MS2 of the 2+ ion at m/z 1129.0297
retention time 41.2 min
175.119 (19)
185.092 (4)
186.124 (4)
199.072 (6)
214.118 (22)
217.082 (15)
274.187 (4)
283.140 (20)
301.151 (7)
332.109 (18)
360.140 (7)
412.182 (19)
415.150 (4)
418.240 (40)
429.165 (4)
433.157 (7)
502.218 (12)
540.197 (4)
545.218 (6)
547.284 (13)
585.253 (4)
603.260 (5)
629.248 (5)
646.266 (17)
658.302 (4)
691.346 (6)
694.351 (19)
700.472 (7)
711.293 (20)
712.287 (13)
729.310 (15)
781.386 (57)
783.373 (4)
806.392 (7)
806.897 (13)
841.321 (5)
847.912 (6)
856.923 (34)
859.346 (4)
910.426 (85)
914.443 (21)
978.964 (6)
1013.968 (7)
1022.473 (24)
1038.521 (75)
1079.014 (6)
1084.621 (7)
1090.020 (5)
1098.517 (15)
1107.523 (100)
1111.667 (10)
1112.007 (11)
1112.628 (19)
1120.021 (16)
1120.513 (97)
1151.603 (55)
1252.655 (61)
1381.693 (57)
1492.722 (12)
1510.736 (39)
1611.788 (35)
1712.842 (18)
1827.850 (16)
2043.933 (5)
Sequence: [Carbamyl]-GLSEDTTEETLKESFEGSVR (75%)
Measured neutral mass: 2256.045 Da
Peak labels: 175.119 [y1] | 186.124 [a2] | 199.072 [internal SE-H2O] | 214.118 [b2] | 217.082 [internal SE] | 274.187 [y2] | 283.140 [b3-H2O] | 301.151 [b3] | 332.109 [internal SED] | 360.140 [internal TEE] | 412.182 [b4-H2O] | 418.240 [y4] | 433.157 [internal SEDT] | 545.218 [b5] | 547.284 [y5] | 646.266 [b6] | 691.346 [y12²⁺] | 694.351 [y6] | 729.310 [b7-H2O] | 781.386 [y7] | 806.392 [y14²⁺] | 806.897 [y14²⁺ M+1] | 847.912 [y15-H2O²⁺] | 856.923 [y15²⁺] | 910.426 [y8] | 914.443 [y16²⁺] | 978.964 [y17²⁺] | 1013.968 [y18-NH3²⁺] | 1022.473 [y18²⁺] | 1038.521 [y9] | 1079.014 [y19²⁺] | 1120.021 [prec-H2O²⁺] | 1120.513 [prec-NH3²⁺] | 1151.603 [y10] | 1252.655 [y11] | 1381.693 [y12] | 1492.722 [y13-H2O] | 1510.736 [y13] | 1611.788 [y14] | 1712.842 [y15] | 1827.850 [y16] | 2043.933 [y18]

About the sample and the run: The material is from Mus musculus. Experimental condition: strain: RAW264.7; material: macrophage cell line whole-cell lysate; time: 20 minutes; extract: anti-Gpr54 immunoprecipitation, on-bead tryptic digest. Protein cleavage by trypsin. Fragmentation: HCD; instrument: Q Exactive.